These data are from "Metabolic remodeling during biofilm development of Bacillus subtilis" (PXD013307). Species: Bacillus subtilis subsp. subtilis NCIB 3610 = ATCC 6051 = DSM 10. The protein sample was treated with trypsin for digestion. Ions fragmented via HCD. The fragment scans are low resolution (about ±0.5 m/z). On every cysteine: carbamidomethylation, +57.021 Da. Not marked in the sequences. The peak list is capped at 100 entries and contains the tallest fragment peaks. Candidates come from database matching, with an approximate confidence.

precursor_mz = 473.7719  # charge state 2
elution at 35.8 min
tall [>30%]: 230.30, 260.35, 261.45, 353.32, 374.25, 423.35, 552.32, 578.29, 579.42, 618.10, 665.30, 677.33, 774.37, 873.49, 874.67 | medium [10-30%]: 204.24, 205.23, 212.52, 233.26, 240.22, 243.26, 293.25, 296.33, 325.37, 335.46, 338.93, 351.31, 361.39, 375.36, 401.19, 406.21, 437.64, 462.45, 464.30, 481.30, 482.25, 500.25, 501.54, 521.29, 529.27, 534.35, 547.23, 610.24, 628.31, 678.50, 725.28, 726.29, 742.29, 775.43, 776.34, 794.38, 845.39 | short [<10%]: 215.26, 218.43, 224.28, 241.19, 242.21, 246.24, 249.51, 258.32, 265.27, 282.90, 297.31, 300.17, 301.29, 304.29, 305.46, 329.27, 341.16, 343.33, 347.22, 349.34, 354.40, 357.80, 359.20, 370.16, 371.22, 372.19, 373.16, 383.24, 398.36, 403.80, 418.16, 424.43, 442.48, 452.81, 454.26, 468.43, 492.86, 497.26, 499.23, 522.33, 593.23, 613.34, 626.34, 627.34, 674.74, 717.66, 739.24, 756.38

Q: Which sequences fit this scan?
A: TAGVAWTIK
Estimated confidence: secure, 99%

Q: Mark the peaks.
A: 230.30 -> b3, 260.35 -> y2, 329.27 -> b4, 343.33 -> y3-18, 361.39 -> y3, 423.35 -> y8^2, 717.66 -> y6, 774.37 -> y7, 775.43 -> y7 isotope

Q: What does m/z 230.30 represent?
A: m/z 230.30 represents b3, namely the first 3 residues (TAG), charge 1+.